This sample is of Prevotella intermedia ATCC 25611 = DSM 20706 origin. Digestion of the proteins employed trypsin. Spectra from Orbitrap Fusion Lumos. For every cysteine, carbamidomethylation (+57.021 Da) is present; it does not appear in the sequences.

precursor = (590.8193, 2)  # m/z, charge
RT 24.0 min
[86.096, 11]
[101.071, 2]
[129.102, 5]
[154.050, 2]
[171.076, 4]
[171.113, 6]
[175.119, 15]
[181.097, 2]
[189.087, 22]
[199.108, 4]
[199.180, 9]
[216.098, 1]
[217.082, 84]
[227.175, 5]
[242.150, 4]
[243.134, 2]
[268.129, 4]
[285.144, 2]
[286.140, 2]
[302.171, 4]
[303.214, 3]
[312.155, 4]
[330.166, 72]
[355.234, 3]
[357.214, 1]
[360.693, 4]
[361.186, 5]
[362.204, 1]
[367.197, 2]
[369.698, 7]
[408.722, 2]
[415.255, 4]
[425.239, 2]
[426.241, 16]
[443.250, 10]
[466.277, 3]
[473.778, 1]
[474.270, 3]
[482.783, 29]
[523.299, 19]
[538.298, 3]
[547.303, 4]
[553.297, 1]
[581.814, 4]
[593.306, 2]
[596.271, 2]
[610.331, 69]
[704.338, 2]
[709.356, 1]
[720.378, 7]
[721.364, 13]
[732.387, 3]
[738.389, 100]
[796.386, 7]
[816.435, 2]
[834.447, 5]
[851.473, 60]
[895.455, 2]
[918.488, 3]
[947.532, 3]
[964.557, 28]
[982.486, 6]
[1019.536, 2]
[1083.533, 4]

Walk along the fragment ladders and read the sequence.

The precursor m/z of 590.8193 at charge 2+ translates to a neutral mass of 1179.624 Da.

We read the y series from the C-terminus, starting from water plus a proton (19.018):
y1 175.119: +156.101 = R
y2 303.214: +128.095 = K
y3 466.277: +163.063 = Y
y4 523.299: +57.022 = G
y5 610.331: +87.032 = S
y6 738.389: +128.058 = Q
y7 851.473: +113.084 = L/I
y8 964.557: +113.084 = L/I
From the end of the y ladder to the whole peptide (MH+): 216.07 = a gap that may be D + T, or E + S (this step gives no order)

b series, N-terminal residue first, counted from a proton (1.007):
b2 217.082: +216.075 = a gap that may be D + T, or E + S (this step gives no order)
b3 330.166: +113.084 = L/I
b4 443.250: +113.084 = L/I

Combined: <gap 216.075>LLQSGYKR. These steps give only the mass of each gap. Mass does not tell L from I, so L stands for either.

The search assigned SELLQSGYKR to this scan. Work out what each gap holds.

Gap 216.075 -> SE (216.075)
Calculated mass 1179.625 Da; observed 1179.624 Da.

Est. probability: 99%
Fragment matches: imm L/I at 86.10; imm Q at 101.07; y1 at 175.12; a2 at 189.09; LL-CO internal at 199.18; QS internal at 216.10; b2 at 217.08; LL internal at 227.18; LQ internal at 242.15; EL internal at 243.13; a3 at 302.17; y2 at 303.21; b3-H2O at 312.16; b3 at 330.17; LLQ internal at 355.23; y6-H2O++ at 360.69; y6-NH3++ at 361.19; y6++ at 369.70; a4 at 415.26; b4-H2O at 425.24; y7++ at 426.24; b4 at 443.25; y3 at 466.28; y8-H2O++ at 473.78; y8-NH3++ at 474.27; y8++ at 482.78; y4 at 523.30; y9-H2O++ at 538.30; y9++ at 547.30; b5-H2O at 553.30; parent-H2O++ at 581.81; y5-NH3 at 593.31; y5 at 610.33; y6-H2O at 720.38; y6-NH3 at 721.36; y6 at 738.39; y7-NH3 at 834.45; y7 at 851.47; y8-NH3 at 947.53; y8 at 964.56